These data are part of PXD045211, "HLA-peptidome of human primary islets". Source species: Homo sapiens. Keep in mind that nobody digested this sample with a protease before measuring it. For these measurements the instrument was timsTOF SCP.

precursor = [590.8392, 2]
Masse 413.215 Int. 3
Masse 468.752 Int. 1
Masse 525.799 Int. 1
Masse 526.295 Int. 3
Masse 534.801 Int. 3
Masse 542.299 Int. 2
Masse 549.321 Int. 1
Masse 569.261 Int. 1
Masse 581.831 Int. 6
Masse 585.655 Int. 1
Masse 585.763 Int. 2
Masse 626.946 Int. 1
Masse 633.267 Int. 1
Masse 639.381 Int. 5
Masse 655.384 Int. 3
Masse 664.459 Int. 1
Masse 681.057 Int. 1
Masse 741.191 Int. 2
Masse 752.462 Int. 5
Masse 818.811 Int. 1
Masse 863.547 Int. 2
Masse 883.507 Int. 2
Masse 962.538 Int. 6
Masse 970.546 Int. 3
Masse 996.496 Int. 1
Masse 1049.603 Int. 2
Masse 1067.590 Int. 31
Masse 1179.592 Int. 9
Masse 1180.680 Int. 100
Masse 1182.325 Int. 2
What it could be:
#1 IPSMILLGHSL [firm]
Modified residues: none
Calculated mass: 1179.6686 Da
Share of listed intensity explained: 83%
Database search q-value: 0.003
Neutral mass: 1179.664 Da
Stretches of unproven order: G8-H9, S10-L11
Fragment matches: 413.22 = y4 | 526.30 = y5 | 639.38 = y6 | 752.46 = y7 | 883.51 = y8 | 970.55 = y9 | 1067.59 = y10 | 542.30 = b5 | 655.38 = b6 | 962.54 = b9 | 581.83 = precursor-H2O 2+ | 1180.68 = precursor